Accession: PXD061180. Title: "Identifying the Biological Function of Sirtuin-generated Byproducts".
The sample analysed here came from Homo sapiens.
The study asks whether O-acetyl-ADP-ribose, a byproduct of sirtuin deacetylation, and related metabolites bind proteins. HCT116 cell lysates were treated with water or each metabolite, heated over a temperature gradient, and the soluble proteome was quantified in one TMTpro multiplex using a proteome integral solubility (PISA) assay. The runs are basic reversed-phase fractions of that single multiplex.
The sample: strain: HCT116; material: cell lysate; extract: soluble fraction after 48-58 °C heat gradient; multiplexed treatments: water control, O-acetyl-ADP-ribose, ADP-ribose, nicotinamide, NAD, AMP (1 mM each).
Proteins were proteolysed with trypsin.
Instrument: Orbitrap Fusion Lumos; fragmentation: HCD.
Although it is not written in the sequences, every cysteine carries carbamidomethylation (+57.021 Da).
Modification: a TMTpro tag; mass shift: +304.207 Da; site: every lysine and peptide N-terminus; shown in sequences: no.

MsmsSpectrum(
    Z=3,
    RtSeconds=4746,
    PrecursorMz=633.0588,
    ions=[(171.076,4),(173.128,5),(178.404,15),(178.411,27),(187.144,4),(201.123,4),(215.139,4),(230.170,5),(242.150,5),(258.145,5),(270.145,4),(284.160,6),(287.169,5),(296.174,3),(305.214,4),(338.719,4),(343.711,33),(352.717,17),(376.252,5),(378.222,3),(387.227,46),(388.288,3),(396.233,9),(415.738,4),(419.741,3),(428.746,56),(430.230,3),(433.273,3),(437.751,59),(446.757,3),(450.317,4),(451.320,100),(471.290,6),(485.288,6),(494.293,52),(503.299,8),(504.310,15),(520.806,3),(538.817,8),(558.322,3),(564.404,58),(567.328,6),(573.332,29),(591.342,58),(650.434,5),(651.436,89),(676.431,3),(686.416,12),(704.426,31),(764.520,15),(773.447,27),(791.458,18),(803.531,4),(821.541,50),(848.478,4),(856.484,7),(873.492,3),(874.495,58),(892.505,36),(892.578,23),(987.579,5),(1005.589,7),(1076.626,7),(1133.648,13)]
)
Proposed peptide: AGASISTLAGLSLK (very strong, 99%)
Precursor error: +0.2 ppm
Explained intensity: 62%
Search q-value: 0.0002
Protein's organism: Homo sapiens
Peak labels:
173.128: SI-CO internal
187.144: TL-CO internal
201.123: SI internal
215.139: TL internal
242.150: LAG internal
258.145: GLS internal
305.214: cleaved tag
376.252: b1
433.273: b2
451.320: y1
504.310: b3
564.404: y2
573.332: b4-H2O
591.342: b4
651.436: y3
676.431: a5
686.416: b5-H2O
704.426: b5
764.520: y4
773.447: b6-H2O
791.458: b6
803.531: y5-H2O
821.541: y5
874.495: b7-H2O
892.505: b7
892.578: y6
987.579: b8-H2O
1005.589: b8
1076.626: b9
1133.648: b10